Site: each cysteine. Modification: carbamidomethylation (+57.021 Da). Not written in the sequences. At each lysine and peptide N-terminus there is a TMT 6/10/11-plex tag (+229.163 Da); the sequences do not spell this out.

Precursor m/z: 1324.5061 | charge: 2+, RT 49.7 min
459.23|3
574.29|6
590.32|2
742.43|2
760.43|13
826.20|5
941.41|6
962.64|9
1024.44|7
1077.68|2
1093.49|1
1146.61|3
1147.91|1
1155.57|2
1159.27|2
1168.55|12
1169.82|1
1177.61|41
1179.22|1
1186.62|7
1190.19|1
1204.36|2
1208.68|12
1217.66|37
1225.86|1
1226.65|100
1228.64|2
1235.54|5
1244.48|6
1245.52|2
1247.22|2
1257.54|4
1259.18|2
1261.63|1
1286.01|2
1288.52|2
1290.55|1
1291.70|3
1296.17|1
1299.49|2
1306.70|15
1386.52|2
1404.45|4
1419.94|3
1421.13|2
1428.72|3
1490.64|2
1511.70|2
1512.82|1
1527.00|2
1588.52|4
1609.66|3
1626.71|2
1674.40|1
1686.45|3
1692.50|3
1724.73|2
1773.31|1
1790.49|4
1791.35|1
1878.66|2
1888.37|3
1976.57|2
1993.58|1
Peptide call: GGDDHDDT[Phospho]S[Phospho]DS[Phospho]DSDGLTLK 99%
Mods: phosphorylation on T8, phosphorylation on S9 and phosphorylation on S11
Molecular formula: C91[13C]8H159N24[15N]2O52P3
Theoretical neutral mass: 2647.0019 Da
Mass error: -1.6 ppm
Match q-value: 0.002
Species: Homo sapiens
Peak annotations: 459.23 (b3+), 574.29 (b4+), 742.43 (y5-H2O+), 760.43 (y5+), 826.20 (b6+), 941.41 (b7+), 962.64 (y7+), 1024.44 (b8-H3PO4+), 1077.68 (y8+), 1146.61 (y9-H3PO4+), 1226.65 (y9-H2O+), 1244.48 (y9+), 1245.52 (y9+ M+1), 1261.63 (y10-H3PO4+), 1306.70 (b10-H3PO4+), 1404.45 (b10+), 1428.72 (y11-H3PO4+), 1588.52 (b12-H3PO4+), 1609.66 (y12-H3PO4+), 1686.45 (b12+), 1724.73 (y13-H3PO4+), 1790.49 (b14-H3PO4+), 1791.35 (b14-H3PO4+ M+1), 1888.37 (b14+)

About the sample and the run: Source organism: Homo sapiens. Sample details: strain: HEK293T; material: cells; extract: phosphopeptide enrichment (Fe-NTA); fraction: 3. Cleavage enzyme: trypsin. Instrument and fragmentation method: Orbitrap Fusion Lumos, CID. Expect fragment mass errors of up to 0.5 m/z.